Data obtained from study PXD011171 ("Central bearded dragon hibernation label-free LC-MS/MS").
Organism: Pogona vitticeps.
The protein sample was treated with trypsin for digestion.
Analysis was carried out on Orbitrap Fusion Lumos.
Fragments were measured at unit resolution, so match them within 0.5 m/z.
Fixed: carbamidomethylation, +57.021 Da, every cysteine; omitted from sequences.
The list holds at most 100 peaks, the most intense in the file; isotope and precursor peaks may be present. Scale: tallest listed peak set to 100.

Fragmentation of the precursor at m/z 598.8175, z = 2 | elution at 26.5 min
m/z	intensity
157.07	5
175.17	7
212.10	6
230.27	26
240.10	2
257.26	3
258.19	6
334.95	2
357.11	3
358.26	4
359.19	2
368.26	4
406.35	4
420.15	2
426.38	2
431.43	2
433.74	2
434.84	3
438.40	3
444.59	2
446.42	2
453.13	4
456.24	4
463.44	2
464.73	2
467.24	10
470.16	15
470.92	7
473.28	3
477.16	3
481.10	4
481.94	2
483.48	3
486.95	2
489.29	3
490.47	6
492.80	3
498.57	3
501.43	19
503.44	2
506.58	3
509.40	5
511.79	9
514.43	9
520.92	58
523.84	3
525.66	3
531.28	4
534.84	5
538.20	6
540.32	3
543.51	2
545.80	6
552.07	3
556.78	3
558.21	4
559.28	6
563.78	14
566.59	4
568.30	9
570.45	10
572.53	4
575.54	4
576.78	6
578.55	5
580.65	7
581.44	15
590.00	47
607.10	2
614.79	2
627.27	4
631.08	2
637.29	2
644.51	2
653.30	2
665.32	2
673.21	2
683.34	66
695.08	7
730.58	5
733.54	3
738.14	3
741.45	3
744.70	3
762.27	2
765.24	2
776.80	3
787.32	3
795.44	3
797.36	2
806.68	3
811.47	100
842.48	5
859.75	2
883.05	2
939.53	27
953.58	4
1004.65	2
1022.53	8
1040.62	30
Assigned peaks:
- 175.17: y1
- 467.24: y3
- 683.34: y5
- 811.47: y6
- 939.53: y7
- 470.16: y7²⁺
- 1040.62: y8
- 520.92: y8²⁺
- 570.45: y9²⁺
- 258.19: b3
- 514.43: b5
- 1022.53: b9
- 665.32: y5-H2O
- 368.26: b4-H2O
- 230.27: a3
- 358.26: a4
- 511.79: b9²⁺ or y8-H2O²⁺
- 590.00: prec-H2O²⁺
Candidate: GVTKKSEYER
Assignment confidence: high
Mods: none; Monoisotopic mass: 1195.6197 Da; Share of listed intensity explained: 58%; Bond coverage: 7 of 9; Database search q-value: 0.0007; From protein: Myosin-binding protein C, fast-type isoform X1 (MYBPC2, A0A6J0UT60); Position in protein: 222-231; Taxon: Pogona vitticeps; Order not shown by the fragments: S6-E7, Y8-E9